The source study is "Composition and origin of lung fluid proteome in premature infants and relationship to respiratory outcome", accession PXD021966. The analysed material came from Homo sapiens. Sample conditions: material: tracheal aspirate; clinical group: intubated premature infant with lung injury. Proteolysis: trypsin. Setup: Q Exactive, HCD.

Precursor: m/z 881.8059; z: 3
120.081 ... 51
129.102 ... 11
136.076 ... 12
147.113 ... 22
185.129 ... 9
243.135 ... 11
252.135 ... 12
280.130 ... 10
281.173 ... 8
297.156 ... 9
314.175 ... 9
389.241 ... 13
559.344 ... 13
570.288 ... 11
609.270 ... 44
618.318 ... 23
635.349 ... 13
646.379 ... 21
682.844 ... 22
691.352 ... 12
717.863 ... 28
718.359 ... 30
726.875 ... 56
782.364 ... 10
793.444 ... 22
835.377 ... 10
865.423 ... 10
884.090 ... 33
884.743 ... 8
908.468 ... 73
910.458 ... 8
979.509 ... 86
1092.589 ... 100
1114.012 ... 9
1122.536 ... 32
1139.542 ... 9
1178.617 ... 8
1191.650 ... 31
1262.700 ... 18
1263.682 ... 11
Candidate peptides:
- QK(+57.02)PQITEEQLEAVIADFSGLLEK | uncertain
- (+57.02)-QKPQITEEQLEAVIADFSGLLEK | outside chance
These differ only in where the modification sits.
Peaks accounted for for the first candidate:
120.08	imm(F)
129.10	y1-18
147.11	y1
185.13	internal IA
243.14	internal LE
297.16	b2-17
389.24	y3
559.34	y5
570.29	b9(2+)
618.32	b10-17(2+)
635.35	b5-17
646.38	y6
682.84	b11-17(2+)
691.35	b11(2+)
717.86	b12-18(2+)
718.36	b12-17(2+)
726.88	b12(2+)
793.44	y7
908.47	y8
979.51	y9
1092.59	y10
1122.54	b9-17
1191.65	y11
1262.70	y12